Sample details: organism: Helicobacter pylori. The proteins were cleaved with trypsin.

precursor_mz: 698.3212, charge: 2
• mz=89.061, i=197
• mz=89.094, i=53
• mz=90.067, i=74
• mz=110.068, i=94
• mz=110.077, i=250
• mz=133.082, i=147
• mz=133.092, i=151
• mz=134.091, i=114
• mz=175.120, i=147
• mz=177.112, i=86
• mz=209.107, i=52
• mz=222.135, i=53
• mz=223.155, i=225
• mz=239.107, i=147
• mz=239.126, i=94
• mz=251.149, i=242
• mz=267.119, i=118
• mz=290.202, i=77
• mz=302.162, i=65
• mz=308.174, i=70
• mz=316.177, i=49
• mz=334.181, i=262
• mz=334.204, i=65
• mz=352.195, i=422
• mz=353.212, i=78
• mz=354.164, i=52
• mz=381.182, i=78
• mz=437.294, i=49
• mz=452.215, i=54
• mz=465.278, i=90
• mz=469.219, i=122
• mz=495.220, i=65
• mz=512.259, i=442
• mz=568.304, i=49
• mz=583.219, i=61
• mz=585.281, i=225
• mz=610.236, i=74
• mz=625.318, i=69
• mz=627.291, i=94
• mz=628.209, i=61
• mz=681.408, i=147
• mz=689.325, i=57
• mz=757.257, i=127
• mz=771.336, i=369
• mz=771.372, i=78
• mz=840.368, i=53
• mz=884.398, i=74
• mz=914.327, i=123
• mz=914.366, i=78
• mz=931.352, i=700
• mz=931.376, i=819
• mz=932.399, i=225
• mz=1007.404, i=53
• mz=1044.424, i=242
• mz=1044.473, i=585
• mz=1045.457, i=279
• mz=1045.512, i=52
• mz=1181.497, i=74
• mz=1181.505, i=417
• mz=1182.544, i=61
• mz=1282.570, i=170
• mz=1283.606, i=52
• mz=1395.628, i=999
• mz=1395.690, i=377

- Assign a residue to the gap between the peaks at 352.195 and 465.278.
  They sit 113.083 apart, and that matches leucine or isoleucine (L/I) (residue mass 113.084).

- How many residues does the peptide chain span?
  Residues: 12.

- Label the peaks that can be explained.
  175.120  y1
334.181  b3-H2O
352.195  b3
465.278  b4
469.219  b9-H2O²⁺
512.259  y4
625.318  b5
627.291  y5
689.325  parent-H2O²⁺
771.336  y7
884.398  b8
914.327  y8-NH3
931.376  y8
1044.473  y9
1181.505  y10
1282.570  y11

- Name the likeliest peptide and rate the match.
  ITHIC[Carbamidomethyl]GSDAHER
Confidence: firm, 99%
Could also be: nothing close

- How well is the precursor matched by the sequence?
  Compared with the calculated m/z (698.3253), the error amounts to -5.9 ppm.

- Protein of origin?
  UDP-N-acetylglucosamine--N-acetylmuramyl-(pentapeptide) pyrophosphoryl-undecaprenol N-acetylglucosamine transferase (murG, A0A4Y4XKZ8, Helicobacter pylori), residues 207 to 218.

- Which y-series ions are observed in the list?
  y1, y4, y5, y7, y8, y9, y10 and y11.